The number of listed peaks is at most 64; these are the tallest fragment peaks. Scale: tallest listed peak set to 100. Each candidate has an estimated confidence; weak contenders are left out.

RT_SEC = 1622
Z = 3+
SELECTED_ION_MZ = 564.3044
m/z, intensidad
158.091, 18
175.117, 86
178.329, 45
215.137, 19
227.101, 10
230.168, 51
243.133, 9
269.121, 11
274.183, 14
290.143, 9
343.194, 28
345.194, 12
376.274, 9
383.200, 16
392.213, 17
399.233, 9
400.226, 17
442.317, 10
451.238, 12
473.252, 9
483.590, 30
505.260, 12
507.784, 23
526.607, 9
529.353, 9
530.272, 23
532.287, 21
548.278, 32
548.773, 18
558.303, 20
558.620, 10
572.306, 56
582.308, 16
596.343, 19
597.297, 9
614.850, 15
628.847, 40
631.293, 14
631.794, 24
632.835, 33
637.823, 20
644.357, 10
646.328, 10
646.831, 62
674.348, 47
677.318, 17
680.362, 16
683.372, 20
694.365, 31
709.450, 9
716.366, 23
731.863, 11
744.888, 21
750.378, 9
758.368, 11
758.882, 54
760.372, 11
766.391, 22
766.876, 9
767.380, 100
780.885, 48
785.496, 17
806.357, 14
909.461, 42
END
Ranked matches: {"IEREK[TMT6plex]EELMER": "99%"}
Mods: a TMT 6/10/11-plex tag on K5
Calculated mass: 1689.8923 Da
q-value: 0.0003
Precursor neutral mass: 1689.891 Da
Explained peaks: 158.091 = y1-NH3, 175.117 = y1, 215.137 = a2, 230.168 = tag ion, 243.133 = b2, 399.233 = b3, 483.590 = y9^3, 507.784 = b6^2, 530.272 = y4-H2O, 548.278 = y4, 558.620 = p-NH3^3, 572.306 = b7^2, 582.308 = y7^2, 628.847 = b8^2, 637.823 = y8-H2O^2, 646.831 = y8^2, 677.318 = y5, 694.365 = b9^2, 716.366 = y9-NH3^2, 750.378 = b10-NH3^2, 758.882 = b10^2, 780.885 = y10-NH3^2, 806.357 = y6

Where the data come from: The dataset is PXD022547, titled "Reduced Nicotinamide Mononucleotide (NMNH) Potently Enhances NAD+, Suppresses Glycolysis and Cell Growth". The biological material was derived from Homo sapiens. Sample details: material: cultured cells. The proteins underwent trypsin digestion. The instrument was Orbitrap Fusion Lumos, and the fragmentation method was HCD.